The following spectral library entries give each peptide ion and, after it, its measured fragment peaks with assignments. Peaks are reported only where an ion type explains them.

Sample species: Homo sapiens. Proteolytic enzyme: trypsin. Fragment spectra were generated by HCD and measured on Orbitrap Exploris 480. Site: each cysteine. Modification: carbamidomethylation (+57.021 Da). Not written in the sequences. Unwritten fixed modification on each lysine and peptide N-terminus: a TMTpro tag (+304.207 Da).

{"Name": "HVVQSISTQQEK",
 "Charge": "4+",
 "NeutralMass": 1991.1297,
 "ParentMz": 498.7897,
 "peakList": {"110.07": [47, "immonium H"], "171.08": [84, "int ST-H2O"], "173.13": [100, "int SI-CO"], "189.09": [51, "int ST"], "198.09": [150, "int QS-H2O"], "201.12": [50, "int SI"], "212.10": [55, "int TQ-H2O"], "216.10": [103, "int QS"], "221.64": [250, "b1++"], "226.16": [48, "y1++"], "228.13": [68, "int VQ"], "230.11": [92, "int TQ"], "271.17": [446, "b2++"], "281.68": [89, "y2-H2O++"], "305.21": [199, "intact tag"], "320.71": [385, "b3++"], "345.71": [93, "y3-H2O++"], "384.74": [690, "b4++"], "414.28": [124, "a1+"], "418.75": [53, "y4++"], "419.25": [999, "b5-H2O++"], "428.25": [517, "b5++"], "442.27": [951, "b1+"], "451.32": [757, "y1+"], "475.79": [102, "b6-H2O++"], "513.35": [88, "a2+"], "519.31": [165, "b7-H2O++"], "541.34": [631, "b2+"], "562.35": [143, "y2-H2O+"], "580.36": [388, "y2+"], "640.41": [593, "b3+"], "691.39": [132, "y3-NH3+"], "708.42": [123, "y3+"], "768.47": [115, "b4+"], "837.49": [86, "b5-H2O+"], "855.50": [49, "b5+"]}}
Conf.: 99%

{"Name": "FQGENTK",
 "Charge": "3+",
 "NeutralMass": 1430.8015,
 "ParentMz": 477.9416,
 "peakList": {"120.08": [308, "immonium F"], "305.21": [627, "intact tag"], "324.70": [55, "y3-H2O++"], "424.29": [307, "a1+"], "451.32": [930, "y1+"], "452.28": [999, "b1+"], "534.36": [48, "y2-H2O+"], "552.37": [226, "y2+"], "580.34": [316, "b2+"], "620.34": [104, "b3-NH3+"], "637.36": [372, "b3+"], "649.38": [116, "y3-NH3+"], "666.41": [150, "y3+"], "738.42": [96, "a4+"], "766.40": [147, "b4+"]}}
Conf.: 99%